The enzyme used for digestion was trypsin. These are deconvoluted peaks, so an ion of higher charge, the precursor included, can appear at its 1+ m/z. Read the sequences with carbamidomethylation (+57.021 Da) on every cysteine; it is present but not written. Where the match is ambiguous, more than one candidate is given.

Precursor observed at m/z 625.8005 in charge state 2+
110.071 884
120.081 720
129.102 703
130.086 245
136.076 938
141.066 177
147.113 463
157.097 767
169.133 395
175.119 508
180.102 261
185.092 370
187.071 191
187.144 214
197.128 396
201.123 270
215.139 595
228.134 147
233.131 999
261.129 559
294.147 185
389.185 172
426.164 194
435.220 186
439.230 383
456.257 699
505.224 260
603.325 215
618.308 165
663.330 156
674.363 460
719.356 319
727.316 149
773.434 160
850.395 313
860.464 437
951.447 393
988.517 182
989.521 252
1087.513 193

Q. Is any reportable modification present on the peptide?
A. No, none to report.

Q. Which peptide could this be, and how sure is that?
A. ADITMTLNEDK
How sure: secure

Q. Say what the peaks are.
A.
m/z 129.10: y1-H2O
m/z 130.09: y1-NH3
m/z 147.11: y1
m/z 187.07: b2
m/z 505.22: y4
m/z 618.31: y5
m/z 719.36: y6
m/z 850.40: y7
m/z 951.45: y8

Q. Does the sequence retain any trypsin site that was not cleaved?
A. No missed cleavages.

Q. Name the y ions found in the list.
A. y1, y4, y5, y6, y7 and y8.